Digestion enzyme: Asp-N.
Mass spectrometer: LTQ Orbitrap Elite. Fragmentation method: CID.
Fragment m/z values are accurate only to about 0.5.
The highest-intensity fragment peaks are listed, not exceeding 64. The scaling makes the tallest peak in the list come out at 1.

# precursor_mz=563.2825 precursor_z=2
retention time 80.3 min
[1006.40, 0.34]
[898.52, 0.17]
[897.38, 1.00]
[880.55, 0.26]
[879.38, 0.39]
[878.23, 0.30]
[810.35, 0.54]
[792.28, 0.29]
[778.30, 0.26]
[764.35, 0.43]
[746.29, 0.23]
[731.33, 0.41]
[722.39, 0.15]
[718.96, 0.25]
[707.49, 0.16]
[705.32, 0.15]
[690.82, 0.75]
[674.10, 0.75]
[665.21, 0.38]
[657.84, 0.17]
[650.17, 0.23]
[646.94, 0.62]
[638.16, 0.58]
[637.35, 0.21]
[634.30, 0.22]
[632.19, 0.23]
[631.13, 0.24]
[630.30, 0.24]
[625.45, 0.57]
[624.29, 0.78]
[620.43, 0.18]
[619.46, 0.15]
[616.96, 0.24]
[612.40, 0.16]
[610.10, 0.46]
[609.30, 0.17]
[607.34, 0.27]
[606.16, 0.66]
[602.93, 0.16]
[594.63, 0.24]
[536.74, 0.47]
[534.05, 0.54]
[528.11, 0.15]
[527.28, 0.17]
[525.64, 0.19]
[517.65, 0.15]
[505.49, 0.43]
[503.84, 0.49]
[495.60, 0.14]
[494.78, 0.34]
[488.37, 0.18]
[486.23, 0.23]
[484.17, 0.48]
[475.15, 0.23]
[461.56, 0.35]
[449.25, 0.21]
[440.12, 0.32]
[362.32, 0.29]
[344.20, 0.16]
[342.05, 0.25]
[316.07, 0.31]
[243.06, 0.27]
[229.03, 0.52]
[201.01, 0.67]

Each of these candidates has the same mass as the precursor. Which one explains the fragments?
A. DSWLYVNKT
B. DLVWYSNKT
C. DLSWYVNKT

C fits best. How many b and y ions does each candidate match? 9 for A, 10 for B and 14 for C.

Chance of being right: 0.99
Ions assigned: a2 at 201.01, b2 at 229.03, b3 at 316.07, y7^2+ at 449.25, b4-H2O at 484.17, b8^2+ at 503.84, y5 at 624.29, b5 at 665.21, b6-H2O at 746.29, b6 at 764.35, y6 at 810.35, b7 at 878.23, y7 at 897.38, y7 iso1 at 898.52, b8 at 1006.40